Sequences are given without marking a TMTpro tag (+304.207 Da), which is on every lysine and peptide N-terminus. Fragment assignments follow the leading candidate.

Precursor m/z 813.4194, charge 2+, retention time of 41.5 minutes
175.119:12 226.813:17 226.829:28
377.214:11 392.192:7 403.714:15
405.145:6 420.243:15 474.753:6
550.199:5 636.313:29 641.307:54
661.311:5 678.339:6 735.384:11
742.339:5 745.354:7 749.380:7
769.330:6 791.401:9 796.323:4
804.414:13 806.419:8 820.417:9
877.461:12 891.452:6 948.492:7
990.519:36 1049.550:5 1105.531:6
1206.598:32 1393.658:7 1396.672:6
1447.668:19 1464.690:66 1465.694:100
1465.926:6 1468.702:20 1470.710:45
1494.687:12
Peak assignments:
y1+: 175.119
y3+: 377.214
y6+: 678.339
y7+: 749.380
y8+: 820.417
y9+: 891.452
y10+: 990.519
y11+: 1105.531
y12+: 1206.598
b1+: 420.243
b3+: 636.313
b4+: 735.384
b5+: 806.419
b6+: 877.461
b7+: 948.492
b8+: 1049.550
y6-NH3+: 661.311
p-H2O++: 804.414
What it could be:
1. DTDVAAATAETTR - firm, 99%
Chemical formula: C60[13C]7H113N17[15N]2O27
Monoisotopic mass: 1624.8229 Da
Precursor error: +0.8 ppm
Backbone bonds with an ion: 10 of 12

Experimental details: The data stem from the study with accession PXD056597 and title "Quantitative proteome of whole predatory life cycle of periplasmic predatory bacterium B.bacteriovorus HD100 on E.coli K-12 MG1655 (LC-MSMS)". The sample originates from Bdellovibrio bacteriovorus HD100. Sample conditions: strain: HD100 and K-12 MG1655; material: cell pellet; genotype: wild type; medium: Ca/HEPES buffer. Proteins were cut into peptides with trypsin. Mass spectrometer: Orbitrap Fusion Lumos.